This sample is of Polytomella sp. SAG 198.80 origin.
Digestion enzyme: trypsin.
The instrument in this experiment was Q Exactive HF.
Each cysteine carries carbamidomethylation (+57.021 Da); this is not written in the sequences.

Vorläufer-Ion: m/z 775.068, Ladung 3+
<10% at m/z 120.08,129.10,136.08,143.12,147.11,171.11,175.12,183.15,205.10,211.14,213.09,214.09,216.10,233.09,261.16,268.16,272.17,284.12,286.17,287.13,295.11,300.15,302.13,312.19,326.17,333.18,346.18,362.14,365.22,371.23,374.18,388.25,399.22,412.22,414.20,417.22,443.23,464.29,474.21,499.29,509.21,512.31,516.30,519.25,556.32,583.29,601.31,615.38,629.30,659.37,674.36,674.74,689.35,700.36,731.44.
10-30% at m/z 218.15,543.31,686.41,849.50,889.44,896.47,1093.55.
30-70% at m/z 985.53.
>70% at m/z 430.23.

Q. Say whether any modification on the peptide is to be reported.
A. Yes, the peptide has oxidation on M7.

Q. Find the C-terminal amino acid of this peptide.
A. K, lysine.

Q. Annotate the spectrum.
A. 147.11 y(1) +K; 388.25 y(3) +QL; 516.30 y(4) +Q; 615.38 y(5) +V; 686.41 y(6) +A; 1093.55 y(9) +DEY; 171.11 b(2) +GL; 300.15 b(3) +E; 399.22 b(4) +V; 512.31 b(5) +L; 659.37 b(6) +F; 129.10 y(1)-H2O; 371.23 y(3)-NH3; 499.29 y(4)-NH3; 143.12 a(2); 120.08 imm F; 136.08 imm Y

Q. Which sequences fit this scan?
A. GLEVLFM[+15.9949]VDPIDEYAVQQLK
Confidence in the match: confident, 99%

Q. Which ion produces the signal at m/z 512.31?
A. The peak at m/z 512.31 belongs to b(5), i.e. the first 5 residues (GLEVL), charge 1+.

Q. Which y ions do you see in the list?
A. y1, y3, y4, y5, y6 and y9.

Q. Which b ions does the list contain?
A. b2, b3, b4, b5 and b6.

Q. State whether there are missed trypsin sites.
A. No site was missed.